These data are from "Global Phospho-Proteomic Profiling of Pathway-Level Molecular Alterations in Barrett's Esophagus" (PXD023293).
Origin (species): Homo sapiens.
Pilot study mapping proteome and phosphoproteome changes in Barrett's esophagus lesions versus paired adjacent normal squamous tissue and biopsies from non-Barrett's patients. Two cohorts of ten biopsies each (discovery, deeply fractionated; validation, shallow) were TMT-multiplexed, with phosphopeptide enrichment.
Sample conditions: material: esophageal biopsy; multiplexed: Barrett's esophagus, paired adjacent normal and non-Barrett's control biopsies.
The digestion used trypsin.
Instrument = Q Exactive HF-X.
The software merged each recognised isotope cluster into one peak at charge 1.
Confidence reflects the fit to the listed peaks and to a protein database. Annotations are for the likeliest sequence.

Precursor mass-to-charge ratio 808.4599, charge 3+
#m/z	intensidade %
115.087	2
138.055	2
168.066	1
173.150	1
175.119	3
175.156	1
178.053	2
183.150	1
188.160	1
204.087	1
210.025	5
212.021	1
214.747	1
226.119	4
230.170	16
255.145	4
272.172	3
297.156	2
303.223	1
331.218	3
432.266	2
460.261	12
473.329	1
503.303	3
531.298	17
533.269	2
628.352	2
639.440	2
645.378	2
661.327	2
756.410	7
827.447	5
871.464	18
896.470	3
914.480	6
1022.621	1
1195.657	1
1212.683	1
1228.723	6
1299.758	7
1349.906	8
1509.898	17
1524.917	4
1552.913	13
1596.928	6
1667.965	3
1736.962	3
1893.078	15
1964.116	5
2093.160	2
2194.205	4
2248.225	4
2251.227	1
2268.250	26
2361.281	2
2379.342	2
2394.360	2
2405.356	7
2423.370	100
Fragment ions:
* 175.12 = y1
* 272.17 = y2
* 533.27 = y5
* 661.33 = y6
* 871.46 = y8
* 1228.72 = y9
* 1299.76 = y10
* 1509.90 = y12
* 1596.93 = y13
* 1667.97 = y14
* 1893.08 = y16
* 1964.12 = y17
* 2093.16 = y18
* 331.22 = b1
* 460.26 = b2
* 531.30 = b3
* 628.35 = b4
* 756.41 = b5
* 827.45 = b6
* 914.48 = b7
* 1195.66 = b10
* 1552.91 = b11
* 255.15 = y2-NH3
* 896.47 = b7-H2O
* 303.22 = a1
* 432.27 = a2
* 503.30 = a3
* 1524.92 = a11
* 2423.37 = precursor
* 226.12 = internal PQ
* 297.16 = internal APQ
* 639.44 = internal PLAK(tmt)
* 230.17 = cleaved tag
Plausible peptides: {"(tmt)-TEAPQASPLAK(tmt)PLQSSSPR": 0.99}
Calculated mass: 2422.3586 Da
Intensity explained: 78%
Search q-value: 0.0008
Precursor neutral mass: 2422.358 Da
Residues the ladder does not order: P8-L9, P12-L13